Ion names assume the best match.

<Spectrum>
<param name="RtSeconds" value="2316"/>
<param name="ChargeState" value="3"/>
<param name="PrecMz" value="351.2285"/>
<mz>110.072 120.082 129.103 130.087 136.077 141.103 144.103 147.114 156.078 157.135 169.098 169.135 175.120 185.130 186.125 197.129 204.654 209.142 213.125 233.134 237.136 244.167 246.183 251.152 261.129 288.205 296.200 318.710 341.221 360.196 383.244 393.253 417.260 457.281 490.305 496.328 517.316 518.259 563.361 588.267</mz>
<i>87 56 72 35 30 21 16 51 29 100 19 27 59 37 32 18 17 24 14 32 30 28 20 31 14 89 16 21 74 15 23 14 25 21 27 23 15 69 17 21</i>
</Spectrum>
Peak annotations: 110.072 -> immonium H | 129.103 -> y1-H2O+ | 130.087 -> y1-NH3+ | 147.114 -> y1+ | 246.183 -> y2+ | 383.244 -> y3+ | 457.281 -> b4+ | 496.328 -> y4+
Top candidate: GTK(+57.02)IVLHVK
ID confidence: fair, 65%
Close rivals: (+57.02)-GTKIVLHVK [speculative, 5%]
Precursor neutral mass: 1050.664 Da

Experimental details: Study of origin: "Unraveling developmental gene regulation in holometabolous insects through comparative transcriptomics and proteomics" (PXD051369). This one is from Bombyx mori. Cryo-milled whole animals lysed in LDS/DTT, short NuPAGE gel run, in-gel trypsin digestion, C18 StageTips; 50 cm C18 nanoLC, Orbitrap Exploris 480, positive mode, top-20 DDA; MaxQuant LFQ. The sample: material: whole animal; time: egg, freshly laid (white); stage: egg. Enzyme used for proteolysis: trypsin. The instrument in this experiment was Orbitrap Exploris 480; ions were fragmented by HCD.